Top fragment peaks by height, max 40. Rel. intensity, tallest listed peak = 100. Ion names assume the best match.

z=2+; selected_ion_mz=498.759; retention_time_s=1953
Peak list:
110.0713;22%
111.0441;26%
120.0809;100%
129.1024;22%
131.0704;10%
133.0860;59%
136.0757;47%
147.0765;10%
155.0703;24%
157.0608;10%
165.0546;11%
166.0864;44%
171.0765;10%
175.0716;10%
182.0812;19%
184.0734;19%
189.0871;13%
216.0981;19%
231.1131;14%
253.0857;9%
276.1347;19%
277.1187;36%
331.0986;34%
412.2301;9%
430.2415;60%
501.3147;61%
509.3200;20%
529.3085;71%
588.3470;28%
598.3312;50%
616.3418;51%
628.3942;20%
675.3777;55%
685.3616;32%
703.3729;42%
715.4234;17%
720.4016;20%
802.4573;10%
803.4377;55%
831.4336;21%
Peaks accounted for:
y1 +F	166.0864
b4	430.2415
b5 +V	529.3085
b6 +S	616.3418
b7 +S	703.3729
b8 +Q	831.4336
y2-18	276.1347
y2-17	277.1187
b4-18	412.2301
b6-18	598.3312
b7-18	685.3616
a5	501.3147
a6	588.3470
a7	675.3777
a8	803.4377
int. SS-28	147.0765
int. SS-18	157.0608
int. SS	175.0716
int. SQ	216.0981
imm(F)	120.0809
Peptide: RVSSVSSQF
Probability: 0.99
Formula: C42H69N13O15 | Bonds covered: 5 of 8 | Protein match: Receptor-type tyrosine-protein phosphatase-like N (PTPRN, Q16849) | Location: 653-661 | Organism: Homo sapiens | Measured neutral mass: 995.503 Da

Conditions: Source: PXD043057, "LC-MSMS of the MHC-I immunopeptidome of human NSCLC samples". This one is from Homo sapiens. Sample conditions: material: lung tumor tissue; clinical group: non-small cell lung carcinoma; extract: MHC class I immunoprecipitation (W6/32), eluted peptides. Digestion: none; peptides measured without protease treatment. Instrument | orbitrap.